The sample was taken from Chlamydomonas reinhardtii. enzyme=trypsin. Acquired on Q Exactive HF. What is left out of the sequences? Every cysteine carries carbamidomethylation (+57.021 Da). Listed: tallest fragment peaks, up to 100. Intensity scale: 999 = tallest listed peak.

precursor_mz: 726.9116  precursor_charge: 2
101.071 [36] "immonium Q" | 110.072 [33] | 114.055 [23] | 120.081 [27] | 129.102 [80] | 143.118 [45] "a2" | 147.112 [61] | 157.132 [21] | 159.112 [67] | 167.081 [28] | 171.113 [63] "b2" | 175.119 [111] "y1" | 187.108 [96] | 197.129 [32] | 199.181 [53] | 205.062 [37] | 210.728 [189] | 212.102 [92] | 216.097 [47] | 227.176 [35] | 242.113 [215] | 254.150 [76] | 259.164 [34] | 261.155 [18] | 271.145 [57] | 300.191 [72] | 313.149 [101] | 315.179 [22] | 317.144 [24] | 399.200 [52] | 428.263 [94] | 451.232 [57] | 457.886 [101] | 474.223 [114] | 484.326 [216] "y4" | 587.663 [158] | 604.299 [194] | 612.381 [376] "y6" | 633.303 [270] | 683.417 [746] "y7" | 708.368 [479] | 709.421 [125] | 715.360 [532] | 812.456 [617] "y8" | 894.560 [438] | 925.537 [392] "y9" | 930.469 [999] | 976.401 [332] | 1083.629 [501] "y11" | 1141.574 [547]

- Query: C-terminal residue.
  R (arginine).

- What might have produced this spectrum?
  AVAQGTLEAGAPVLR
Conf.: 99%
Not ruled out: -

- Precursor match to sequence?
  A theoretical m/z of 726.9121 puts the error at -0.7 ppm.

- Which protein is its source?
  Uncharacterized protein (CHLRE_03g167250v5, A0A2K3DWU0), residues 142 to 156.

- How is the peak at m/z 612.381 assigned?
  m/z 612.381 = y6; the last 6 residues (GAPVLR), charge 1+.